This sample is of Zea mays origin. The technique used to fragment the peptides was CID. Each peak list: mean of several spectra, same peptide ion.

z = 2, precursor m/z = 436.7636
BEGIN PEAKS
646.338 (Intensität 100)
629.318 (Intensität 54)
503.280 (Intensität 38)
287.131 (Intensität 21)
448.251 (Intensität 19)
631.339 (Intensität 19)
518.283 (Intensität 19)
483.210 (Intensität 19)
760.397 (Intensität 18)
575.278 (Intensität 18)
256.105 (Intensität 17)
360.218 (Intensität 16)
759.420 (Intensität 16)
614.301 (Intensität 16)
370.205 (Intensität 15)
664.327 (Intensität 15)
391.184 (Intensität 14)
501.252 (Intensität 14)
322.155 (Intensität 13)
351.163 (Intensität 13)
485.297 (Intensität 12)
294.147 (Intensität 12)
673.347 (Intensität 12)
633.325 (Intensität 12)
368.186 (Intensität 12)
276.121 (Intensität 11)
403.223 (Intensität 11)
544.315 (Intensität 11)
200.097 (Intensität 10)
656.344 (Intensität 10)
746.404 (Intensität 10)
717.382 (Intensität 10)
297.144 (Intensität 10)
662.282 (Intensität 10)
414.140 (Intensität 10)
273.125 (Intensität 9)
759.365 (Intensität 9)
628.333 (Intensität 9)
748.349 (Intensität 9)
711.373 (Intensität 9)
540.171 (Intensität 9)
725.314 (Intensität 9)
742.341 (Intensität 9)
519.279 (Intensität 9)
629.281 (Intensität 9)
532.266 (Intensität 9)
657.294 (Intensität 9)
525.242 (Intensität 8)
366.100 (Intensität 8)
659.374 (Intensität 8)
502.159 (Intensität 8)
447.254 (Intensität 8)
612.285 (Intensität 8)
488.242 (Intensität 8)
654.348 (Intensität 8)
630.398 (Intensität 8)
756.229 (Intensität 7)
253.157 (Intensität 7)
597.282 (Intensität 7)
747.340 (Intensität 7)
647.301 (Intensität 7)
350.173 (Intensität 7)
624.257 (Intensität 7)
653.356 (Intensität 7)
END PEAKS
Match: LIQASVNK 0.99
Monoisotopic mass: 871.5127 Da; Cleavages seen: 4 of 7
Fragment assignments:
287.131,int QAS
360.218,y(3)
501.252,y(5)-NH3
518.283,y(5)
519.279,y(5) iso1
628.333,y(6)-H2O
629.318,y(6)-NH3
646.338,y(6)
759.420,y(7)